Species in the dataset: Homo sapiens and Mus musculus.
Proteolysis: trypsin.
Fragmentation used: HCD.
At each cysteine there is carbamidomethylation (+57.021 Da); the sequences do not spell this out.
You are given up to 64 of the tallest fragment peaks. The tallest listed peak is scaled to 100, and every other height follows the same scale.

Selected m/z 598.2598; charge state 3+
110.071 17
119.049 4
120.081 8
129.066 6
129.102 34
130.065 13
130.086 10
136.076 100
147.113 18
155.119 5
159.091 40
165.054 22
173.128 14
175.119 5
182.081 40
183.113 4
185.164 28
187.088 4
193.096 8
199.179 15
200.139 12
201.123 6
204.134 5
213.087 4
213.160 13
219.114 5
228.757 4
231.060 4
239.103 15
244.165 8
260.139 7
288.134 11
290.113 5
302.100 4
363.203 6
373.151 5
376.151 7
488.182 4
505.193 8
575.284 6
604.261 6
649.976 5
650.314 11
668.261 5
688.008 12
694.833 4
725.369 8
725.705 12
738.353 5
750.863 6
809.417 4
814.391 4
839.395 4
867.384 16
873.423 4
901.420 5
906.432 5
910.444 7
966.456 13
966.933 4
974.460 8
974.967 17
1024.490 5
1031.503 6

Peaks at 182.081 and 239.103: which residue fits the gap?
Gap of 57.022 observed, consistent with residue mass 57.021 for glycine (G).

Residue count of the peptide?
15 residues.

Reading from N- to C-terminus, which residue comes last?
Y, tyrosine.

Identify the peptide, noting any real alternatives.
  AKYPDYEVTWADDGY | 99%

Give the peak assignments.
imm Y = 136.076, y1 = 182.081, imm W = 159.091, b7 = 867.384, y2 = 239.103, b8 = 966.456, b2 = 200.139, internal PDYE = 505.193, internal YPD = 376.151, internal PDYEV = 604.261, b5 = 575.284, b3 = 363.203, b6 = 738.353, internal WAD = 373.151, a7 = 839.395, b2-NH3 = 183.113, internal ADD = 302.100

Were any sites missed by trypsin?
1 (after K2).

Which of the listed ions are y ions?
y1 and y2.

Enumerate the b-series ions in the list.
b2, b3, b5, b6, b7 and b8.